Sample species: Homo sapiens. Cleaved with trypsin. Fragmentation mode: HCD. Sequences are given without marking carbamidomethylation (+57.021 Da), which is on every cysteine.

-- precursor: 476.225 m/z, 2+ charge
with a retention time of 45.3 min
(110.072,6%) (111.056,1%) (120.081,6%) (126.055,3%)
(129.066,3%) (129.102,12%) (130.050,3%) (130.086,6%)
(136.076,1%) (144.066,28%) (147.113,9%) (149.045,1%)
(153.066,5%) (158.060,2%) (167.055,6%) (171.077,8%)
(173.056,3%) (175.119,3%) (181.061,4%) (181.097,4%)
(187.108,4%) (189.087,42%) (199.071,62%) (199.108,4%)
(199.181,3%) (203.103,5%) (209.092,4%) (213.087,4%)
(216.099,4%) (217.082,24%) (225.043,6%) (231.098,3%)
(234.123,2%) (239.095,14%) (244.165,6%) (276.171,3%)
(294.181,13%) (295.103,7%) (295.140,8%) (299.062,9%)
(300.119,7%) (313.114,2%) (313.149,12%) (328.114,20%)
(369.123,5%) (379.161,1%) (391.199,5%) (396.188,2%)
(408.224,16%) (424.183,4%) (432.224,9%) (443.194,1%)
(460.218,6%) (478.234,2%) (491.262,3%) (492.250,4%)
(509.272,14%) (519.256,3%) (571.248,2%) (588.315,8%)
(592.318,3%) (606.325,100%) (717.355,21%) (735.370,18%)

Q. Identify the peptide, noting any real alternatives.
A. DTEPTNFK (99%)

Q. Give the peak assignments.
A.
147.113: y1 +K
294.181: y2 +F
408.224: y3 +N
509.272: y4 +T
606.325: y5 +P
735.370: y6 +E
217.082: b2 +DT
129.102: y1-H2O
130.086: y1-NH3
276.171: y2-H2O
391.199: y3-NH3
491.262: y4-H2O
492.250: y4-NH3
588.315: y5-H2O
717.355: y6-H2O
199.071: b2-H2O
328.114: b3-H2O
189.087: a2
181.097: int(PT-H2O)
199.108: int(PT)
203.103: int(TE-CO)
213.087: int(TE-H2O)
216.099: int(TN)
231.098: int(TE)
295.140: int(PTN-H2O)
313.149: int(PTN)
460.218: int(PTNF)
120.081: Imm-F

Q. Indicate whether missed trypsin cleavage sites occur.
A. No site was missed.